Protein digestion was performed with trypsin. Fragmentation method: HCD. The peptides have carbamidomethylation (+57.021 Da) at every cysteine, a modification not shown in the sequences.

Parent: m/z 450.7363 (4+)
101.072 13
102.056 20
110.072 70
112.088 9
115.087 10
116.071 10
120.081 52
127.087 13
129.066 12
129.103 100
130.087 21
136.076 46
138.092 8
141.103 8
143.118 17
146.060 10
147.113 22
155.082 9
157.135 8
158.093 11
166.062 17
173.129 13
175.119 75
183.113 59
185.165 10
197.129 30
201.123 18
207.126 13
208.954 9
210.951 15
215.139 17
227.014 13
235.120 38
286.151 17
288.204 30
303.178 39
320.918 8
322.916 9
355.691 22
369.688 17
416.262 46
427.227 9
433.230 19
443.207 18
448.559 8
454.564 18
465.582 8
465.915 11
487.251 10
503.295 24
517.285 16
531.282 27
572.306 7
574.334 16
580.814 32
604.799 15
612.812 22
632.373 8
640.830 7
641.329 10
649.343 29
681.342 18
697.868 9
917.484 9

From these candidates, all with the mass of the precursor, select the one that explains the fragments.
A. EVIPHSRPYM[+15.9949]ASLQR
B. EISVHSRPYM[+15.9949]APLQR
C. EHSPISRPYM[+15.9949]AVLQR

The peptide is EVIPHSRPYM[+15.9949]ASLQR (A).

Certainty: 99%
Annotation: 101.072 immonium Q, 102.056 a1, 110.072 immonium H, 112.088 immonium R-NH3, 136.076 immonium Y, 158.093 y1-NH3, 175.119 y1, 201.123 a2, 286.151 y2-NH3, 303.178 y2, 416.262 y3, 454.564 y11^3, 503.295 y4, 531.282 b9-H2O^2, 574.334 y5, 580.814 y10-CH4SO^2, 604.799 b10-H2O^2, 612.812 y10^2, 649.343 y11-CH4SO^2, 681.342 y11^2, 917.484 y8-CH4SO